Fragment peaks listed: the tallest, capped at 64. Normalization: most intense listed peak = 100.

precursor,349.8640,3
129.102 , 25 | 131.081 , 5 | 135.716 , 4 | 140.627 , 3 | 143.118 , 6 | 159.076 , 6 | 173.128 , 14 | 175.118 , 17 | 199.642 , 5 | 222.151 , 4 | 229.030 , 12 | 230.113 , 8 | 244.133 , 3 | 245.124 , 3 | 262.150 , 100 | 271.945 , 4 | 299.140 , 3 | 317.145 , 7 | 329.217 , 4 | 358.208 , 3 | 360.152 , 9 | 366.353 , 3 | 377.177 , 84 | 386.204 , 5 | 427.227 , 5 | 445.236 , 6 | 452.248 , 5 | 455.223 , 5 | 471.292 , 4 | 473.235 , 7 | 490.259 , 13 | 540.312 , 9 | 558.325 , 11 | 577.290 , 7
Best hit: LKSAASLN(+0.98)SR (98%)
Chemical formula: C43H78N14O16 | Calculated mass: 1046.5720 Da | Precursor mass error: -1.8 ppm | Share of listed intensity explained: 73% | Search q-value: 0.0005 | From protein: Serine protease 1 (PRSS1, P00760) | Protein's organism: Bos taurus | Observed mass: 1046.570 Da | Order not shown by the fragments: L1-S3
Annotated peaks:
129.102 , 25 <?> | 131.081 , 5 <int(SA-CO)> | 135.716 , 4 <?> | 140.627 , 3 <?> | 143.118 , 6 <?> | 159.076 , 6 <int(SA)> | 173.128 , 14 <?> | 175.118 , 17 <y1> | 199.642 , 5 <?> | 222.151 , 4 <?> | 229.030 , 12 <?> | 230.113 , 8 <int(SAA)> | 244.133 , 3 <?> | 245.124 , 3 <y2-NH3> | 262.150 , 100 <y2> | 271.945 , 4 <?> | 299.140 , 3 <?> | 317.145 , 7 <int(SAAS)> | 329.217 , 4 <b3> | 358.208 , 3 <int(KSAA)> | 360.152 , 9 <y3-NH3> | 366.353 , 3 <?> | 377.177 , 84 <y3> | 386.204 , 5 <?> | 427.227 , 5 <?> | 445.236 , 6 <?> | 452.248 , 5 <?> | 455.223 , 5 <?> | 471.292 , 4 <b5> | 473.235 , 7 <y4-NH3> | 490.259 , 13 <y4> | 540.312 , 9 <b6-H2O> | 558.325 , 11 <b6> | 577.290 , 7 <y5>

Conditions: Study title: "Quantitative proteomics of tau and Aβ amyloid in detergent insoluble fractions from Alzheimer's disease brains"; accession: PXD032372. organism=Homo sapiens. The sample: material: frontal cortex; clinical group: Alzheimer's disease. The proteins were cleaved with trypsin. Note that the data were acquired on Orbitrap Eclipse with HCD fragmentation.